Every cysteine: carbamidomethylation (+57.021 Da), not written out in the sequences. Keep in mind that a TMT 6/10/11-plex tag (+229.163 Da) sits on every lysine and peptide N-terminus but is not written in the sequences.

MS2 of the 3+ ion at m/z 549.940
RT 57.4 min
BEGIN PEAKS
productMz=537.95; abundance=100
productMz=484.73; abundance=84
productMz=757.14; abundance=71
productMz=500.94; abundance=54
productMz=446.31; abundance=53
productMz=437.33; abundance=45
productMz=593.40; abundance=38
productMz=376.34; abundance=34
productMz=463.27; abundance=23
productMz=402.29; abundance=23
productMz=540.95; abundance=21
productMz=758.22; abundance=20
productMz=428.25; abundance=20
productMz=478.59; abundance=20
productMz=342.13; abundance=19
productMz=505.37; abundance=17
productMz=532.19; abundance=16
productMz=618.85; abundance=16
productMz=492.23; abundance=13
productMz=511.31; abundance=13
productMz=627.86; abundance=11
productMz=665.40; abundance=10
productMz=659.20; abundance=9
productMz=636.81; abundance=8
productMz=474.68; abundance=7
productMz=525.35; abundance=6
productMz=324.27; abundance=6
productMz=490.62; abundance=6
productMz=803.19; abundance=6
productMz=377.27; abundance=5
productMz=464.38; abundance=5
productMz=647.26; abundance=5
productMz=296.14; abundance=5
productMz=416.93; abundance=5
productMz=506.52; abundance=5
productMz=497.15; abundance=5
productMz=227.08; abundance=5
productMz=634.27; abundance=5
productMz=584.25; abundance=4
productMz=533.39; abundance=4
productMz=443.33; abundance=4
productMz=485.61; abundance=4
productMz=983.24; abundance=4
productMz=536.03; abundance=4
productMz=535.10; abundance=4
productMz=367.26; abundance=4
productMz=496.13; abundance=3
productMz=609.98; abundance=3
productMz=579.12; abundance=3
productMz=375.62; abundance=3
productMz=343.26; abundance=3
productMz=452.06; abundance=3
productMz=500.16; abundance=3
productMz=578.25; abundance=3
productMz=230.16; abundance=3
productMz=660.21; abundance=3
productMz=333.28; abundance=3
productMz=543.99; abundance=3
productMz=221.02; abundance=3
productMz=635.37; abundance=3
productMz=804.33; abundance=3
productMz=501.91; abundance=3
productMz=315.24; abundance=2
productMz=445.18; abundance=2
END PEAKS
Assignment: VS(+79.97)GGFPEDSSK
ID confidence: firm, 99%
Mods: phosphorylation on S2 | Monoisotopic mass: 1646.7959 Da | Share of listed intensity explained: 50% | Taxon: Mus musculus | Observed mass: 1646.798 Da | Stretches of unproven order: V1-S2, G3-F5, P6-E7, D8-S9
Peaks accounted for:
376.34  y1
377.27  y1 isotope
437.33  y6-H2O++
443.33  b7-H3PO4++
446.31  y6++
463.27  y2
464.38  y2 isotope
492.23  b7++
496.13  b2
500.94  b8-H3PO4++
525.35  a3
532.19  y3-H2O
540.95  b8-H2O++
593.40  b9++
627.86  b10-H2O++
636.81  b10++
665.40  y4
757.14  b5
758.22  b5 isotope

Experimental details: The sample material stems from Mus musculus. Sample conditions: strain: Collaborative Cross strains (mixed in multiplex); material: liver; treatment: fasted 6 hours; extract: Fe-NTA phosphopeptide enrichment; multiplexed samples: male and female mice of 58 Collaborative Cross strains plus pooled reference. Protease: trypsin. The peptide ions were fragmented by CID. Fragment tolerance: 0.5 m/z.